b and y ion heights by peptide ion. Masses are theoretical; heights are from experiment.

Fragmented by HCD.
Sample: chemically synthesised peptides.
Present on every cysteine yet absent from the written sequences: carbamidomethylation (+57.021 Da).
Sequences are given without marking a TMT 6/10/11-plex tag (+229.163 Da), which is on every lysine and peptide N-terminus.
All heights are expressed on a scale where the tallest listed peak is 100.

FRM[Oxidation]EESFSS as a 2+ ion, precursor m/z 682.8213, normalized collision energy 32
106.050   24 (y1)
193.082   100 (y2)
340.150   10 (y3)
377.239   12 (b1)
405.212   17 (b4(2+))
469.734   29 (b5(2+))
513.250   41 (b6(2+))
533.340   16 (b2)
586.784   52 (b7(2+))
630.300   67 (b8(2+))
938.460   10 (b5)
1025.492   17 (b6)
1172.561   14 (b7)

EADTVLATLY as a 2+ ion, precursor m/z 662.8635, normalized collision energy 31
182.081   4 (y1)
295.165   6 (y2)
359.213   1 (b1)
430.250   6 (b2)
545.277   4 (b3)
646.325   17 (b4)
745.393   100 (b5)
858.477   33 (b6)
929.514   22 (b7)
1030.562   16 (b8)

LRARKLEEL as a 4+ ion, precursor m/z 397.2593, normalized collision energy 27
132.102   64 (y1)
242.836   8 (b4(3+))
250.181   26 (b2(2+))
261.145   3 (y2)
361.922   21 (b5(3+))
399.617   13 (b6(3+))
415.261   13 (y8(3+))
442.631   41 (b7(3+))
485.645   100 (b8(3+))
544.337   21 (y7(2+))

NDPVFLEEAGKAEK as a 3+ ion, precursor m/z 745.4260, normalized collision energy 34
344.213   13 (b1)
376.276   15 (y1)
459.240   100 (b2)
467.310   4 (y4(2+))
495.821   10 (y5(2+))
505.318   6 (y2)
531.340   19 (y6(2+))
556.293   3 (b3)
576.355   9 (y3)
595.861   11 (y7(2+))
655.361   8 (b4)
660.382   5 (y8(2+))
716.924   6 (y9(2+))
790.458   8 (y10(2+))
802.430   8 (b5)
829.961   5 (b11(2+))
839.993   2 (y11(2+))
865.480   2 (b12(2+))
888.519   43 (y12(2+))
915.514   3 (b6)
930.001   3 (b13(2+))
946.032   4 (y13(2+))
990.635   4 (y5)
1044.556   3 (b7)
1061.672   3 (y6)
1173.599   3 (b8)
1190.714   2 (y7)
1244.636   1 (b9)
1319.757   2 (y8)